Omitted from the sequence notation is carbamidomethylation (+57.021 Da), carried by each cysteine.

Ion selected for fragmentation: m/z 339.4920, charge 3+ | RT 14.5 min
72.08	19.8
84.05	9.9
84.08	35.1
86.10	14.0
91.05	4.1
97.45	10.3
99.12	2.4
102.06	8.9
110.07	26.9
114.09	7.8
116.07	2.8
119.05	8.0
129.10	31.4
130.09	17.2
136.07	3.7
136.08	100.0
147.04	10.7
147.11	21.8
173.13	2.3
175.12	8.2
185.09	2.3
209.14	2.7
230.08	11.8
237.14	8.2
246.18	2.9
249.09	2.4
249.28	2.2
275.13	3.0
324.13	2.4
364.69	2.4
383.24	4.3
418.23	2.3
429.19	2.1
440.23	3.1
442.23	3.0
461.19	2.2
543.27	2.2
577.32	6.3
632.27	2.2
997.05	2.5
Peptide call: YM(+15.99)EGHHVK (prob. 98%)
Modifications: oxidation on M2
Formula: C44H65N13O13S
Calculated monoisotopic mass: 1015.4546 Da
Matched intensity: 73%
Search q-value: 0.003
Protein's organism: Mus musculus
Observed mass: 1015.454 Da
What each peak is: imm. V (72.08); imm. E-H2O (84.05); imm. K-NH3 (84.08); imm. E (102.06); imm. H (110.07); y1-H2O (129.10); y1-NH3 (130.09); imm. Y (136.08); y1 (147.11); int. HV-CO (209.14); int. HV (237.14); y2 (246.18); int. HH (275.13); int. EGH (324.13); y3 (383.24); int. EGHH (461.19); y5 (577.32)

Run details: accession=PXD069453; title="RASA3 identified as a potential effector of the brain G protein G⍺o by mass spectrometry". This one is from Mus musculus. Conditions of this sample: material: whole brain lysate immunoprecipitate; treatment: anti-Gαo IP, GDP; dose: 100 µM nucleotide; extract: gel plug in-gel tryptic digest. The sample was digested using trypsin. Mass spectrometer: Q Exactive Plus. Fragmentation method: HCD.